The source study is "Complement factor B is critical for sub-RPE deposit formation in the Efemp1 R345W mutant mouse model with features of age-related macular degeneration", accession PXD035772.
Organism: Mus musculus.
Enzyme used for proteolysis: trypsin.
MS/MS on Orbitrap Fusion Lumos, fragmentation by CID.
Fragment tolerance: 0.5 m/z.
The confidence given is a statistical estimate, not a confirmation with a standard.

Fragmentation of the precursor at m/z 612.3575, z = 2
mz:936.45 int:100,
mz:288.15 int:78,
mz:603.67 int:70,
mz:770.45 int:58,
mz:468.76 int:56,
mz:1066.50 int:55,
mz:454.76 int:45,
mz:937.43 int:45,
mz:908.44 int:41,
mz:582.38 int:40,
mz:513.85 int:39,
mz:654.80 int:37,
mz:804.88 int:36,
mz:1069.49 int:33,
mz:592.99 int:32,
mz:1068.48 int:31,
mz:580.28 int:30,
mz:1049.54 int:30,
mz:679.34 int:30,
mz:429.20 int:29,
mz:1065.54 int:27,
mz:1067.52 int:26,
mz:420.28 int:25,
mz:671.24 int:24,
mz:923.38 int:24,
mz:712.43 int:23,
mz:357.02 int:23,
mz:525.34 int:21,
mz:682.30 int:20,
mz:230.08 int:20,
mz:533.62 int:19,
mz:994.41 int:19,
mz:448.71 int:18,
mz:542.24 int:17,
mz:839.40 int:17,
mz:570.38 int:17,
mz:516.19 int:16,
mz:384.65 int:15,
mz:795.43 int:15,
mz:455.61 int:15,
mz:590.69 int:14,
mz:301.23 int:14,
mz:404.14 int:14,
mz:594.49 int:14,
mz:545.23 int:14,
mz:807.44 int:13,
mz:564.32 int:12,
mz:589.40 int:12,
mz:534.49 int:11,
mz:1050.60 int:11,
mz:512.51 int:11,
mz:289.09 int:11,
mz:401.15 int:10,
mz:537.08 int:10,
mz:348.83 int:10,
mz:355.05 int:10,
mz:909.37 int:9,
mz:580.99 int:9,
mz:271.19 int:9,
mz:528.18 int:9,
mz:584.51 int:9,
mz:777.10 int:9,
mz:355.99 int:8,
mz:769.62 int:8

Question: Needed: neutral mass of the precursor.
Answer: 1222.700 Da, the result of (m/z minus 1.00728) times 2.

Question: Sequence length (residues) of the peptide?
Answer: Residue count: 8.

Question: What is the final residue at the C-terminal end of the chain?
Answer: That is arginine (R).

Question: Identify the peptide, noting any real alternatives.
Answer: [TMT6plex]-AQLHQELR - 99%

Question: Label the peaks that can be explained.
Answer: 288.15 (y2) | 301.23 (b1) | 401.15 (a2) | 429.20 (b2) | 468.76 (b6^2+) | 525.34 (b3-NH3 or b7^2+) | 528.18 (y4-NH3) | 542.24 (b3) | 545.23 (y4) | 603.67 (precursor-H2O^2+) | 679.34 (b4) | 682.30 (y5) | 795.43 (y6) | 807.44 (b5) | 923.38 (y7) | 936.45 (b6) | 937.43 (b6 13C) | 1049.54 (b7) | 1050.60 (b7 13C)

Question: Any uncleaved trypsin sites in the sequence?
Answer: No, none.